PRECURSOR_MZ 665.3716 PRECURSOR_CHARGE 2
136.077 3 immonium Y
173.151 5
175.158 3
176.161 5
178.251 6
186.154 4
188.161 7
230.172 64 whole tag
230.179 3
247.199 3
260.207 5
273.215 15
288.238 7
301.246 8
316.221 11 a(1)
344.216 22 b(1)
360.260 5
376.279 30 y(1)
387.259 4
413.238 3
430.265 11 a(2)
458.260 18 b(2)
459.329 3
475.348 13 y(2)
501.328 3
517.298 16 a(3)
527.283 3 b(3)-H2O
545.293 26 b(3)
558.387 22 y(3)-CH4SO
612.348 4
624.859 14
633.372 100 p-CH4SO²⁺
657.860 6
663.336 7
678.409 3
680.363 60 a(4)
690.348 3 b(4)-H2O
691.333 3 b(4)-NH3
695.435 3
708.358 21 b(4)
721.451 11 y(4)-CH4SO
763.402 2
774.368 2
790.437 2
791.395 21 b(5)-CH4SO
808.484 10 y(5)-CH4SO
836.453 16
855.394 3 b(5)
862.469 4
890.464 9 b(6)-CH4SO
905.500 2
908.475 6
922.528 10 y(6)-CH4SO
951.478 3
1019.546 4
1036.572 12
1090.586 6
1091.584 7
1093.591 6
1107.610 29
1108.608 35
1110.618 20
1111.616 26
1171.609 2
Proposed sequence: (tmt)-NNSYM(ox)VK(tmt) (confidence 99%)
Formula: C52[13C]8H98N12[15N]2O17S
Monoisotopic mass: 1328.7164 Da
Intensity explained: 61%
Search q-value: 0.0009

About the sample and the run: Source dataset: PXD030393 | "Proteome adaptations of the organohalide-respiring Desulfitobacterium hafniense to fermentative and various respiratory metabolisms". Derived from Desulfitobacterium hafniense DCB-2. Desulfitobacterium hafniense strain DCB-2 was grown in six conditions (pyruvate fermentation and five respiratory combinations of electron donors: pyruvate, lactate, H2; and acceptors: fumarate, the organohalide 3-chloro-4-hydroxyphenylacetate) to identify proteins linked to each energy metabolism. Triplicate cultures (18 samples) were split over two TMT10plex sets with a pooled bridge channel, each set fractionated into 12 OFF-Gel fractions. Sample details: strain: DCB-2; material: cells; extract: OFF-Gel peptide fraction; fraction: 12. Enzymatic digestion was performed using trypsin. Instrument: Orbitrap Fusion Lumos, HCD.